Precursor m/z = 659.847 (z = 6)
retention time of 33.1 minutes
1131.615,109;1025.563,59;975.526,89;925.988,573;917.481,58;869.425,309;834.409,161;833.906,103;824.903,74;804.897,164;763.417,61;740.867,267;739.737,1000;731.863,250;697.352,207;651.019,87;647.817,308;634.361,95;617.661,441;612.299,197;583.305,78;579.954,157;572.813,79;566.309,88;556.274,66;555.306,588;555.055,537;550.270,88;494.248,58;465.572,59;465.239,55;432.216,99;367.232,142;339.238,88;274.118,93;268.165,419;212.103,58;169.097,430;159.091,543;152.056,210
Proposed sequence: KINNAHTIGC(cam)NAVSWAPAVVPGSLIDHPSGQKPNYIK
Confidence in the match: fairly confident
Runners-up: none found
Modified residues: carbamidomethylation on C10
Calculated mass: 3953.0370 Da
Matched intensity: 77%
Order not shown by the fragments: K1-N11, P17-V19, P21-H27, P28-K37
Fragment ions: 1131.615 y10 | 566.309 y10^2 | 925.988 y17^2 | 617.661 y17^3 | 975.526 y18^2 | 739.737 y21^3 | 763.417 y22^3 | 612.299 b11^2 | 647.817 b12^2 | 432.216 b12^3 | 697.352 b13^2 | 465.239 b13^3 | 740.867 b14^2 | 494.248 b14^3 | 833.906 b15^2 | 556.274 b15^3 | 869.425 b16^2 | 579.954 b16^3 | 917.481 y17-NH3^2 | 731.863 b14-H2O^2 | 824.903 b15-H2O^2 | 169.097 int. AP | 212.103 int. PN | 268.165 int. PAV | 274.118 int. SW | 367.232 int. PAVV | 583.305 int. PGSLID | 159.091 imm. W | 465.572 b13^3 iso1 | 834.409 b15^2 iso1

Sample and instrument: The enzyme used for digestion was trypsin. Fragmentation was done with HCD.